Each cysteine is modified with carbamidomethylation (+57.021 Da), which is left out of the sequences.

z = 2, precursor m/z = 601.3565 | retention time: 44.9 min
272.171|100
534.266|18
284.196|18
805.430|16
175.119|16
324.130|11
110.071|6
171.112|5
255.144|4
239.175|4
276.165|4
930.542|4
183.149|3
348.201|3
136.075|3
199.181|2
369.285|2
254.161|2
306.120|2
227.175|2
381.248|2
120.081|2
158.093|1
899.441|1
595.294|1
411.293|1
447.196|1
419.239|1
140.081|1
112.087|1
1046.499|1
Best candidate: LGLIPIHADPR [very strong, 99%]
PTMs: none
Error: +0.5 ppm
Cleavages seen: 6 of 10
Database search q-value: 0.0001
From protein: DNA-directed RNA polymerases I and III subunit RPAC1 (POLR1C, O15160)
Position in protein: 110-120
Organism: Homo sapiens
Residues the ladder does not order: L1-G2, P5-I6, H7-D9
Fragment ions:
| m/z | ion |
|---|---|
| 110.071 | immonium H |
| 112.087 | immonium R-17 |
| 158.093 | y1-17 |
| 171.112 | b2 |
| 175.119 | y1 |
| 199.181 | int. LI-28 |
| 227.175 | int. LI |
| 254.161 | y2-18 |
| 255.144 | y2-17 |
| 272.171 | y2 |
| 284.196 | b3 |
| 324.130 | int. HAD |
| 348.201 | int. PIH |
| 381.248 | int. GLIP |
| 419.239 | int. PIHA |
| 534.266 | int. PIHAD |
| 595.294 | y5 |
| 805.430 | y7 |
| 930.542 | b9 |

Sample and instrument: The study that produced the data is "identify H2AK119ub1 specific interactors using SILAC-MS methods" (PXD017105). Sample organism: Homo sapiens. Sample details: strain: HEK293T; material: nuclear extract pull-down; extract: mononucleosome pull-down, in-gel digest; bait: H2AK119ub1 mononucleosome and unmodified H2A mononucleosome mixed. The proteins had been digested by trypsin. Recorded with HCD fragmentation (instrument: Q Exactive).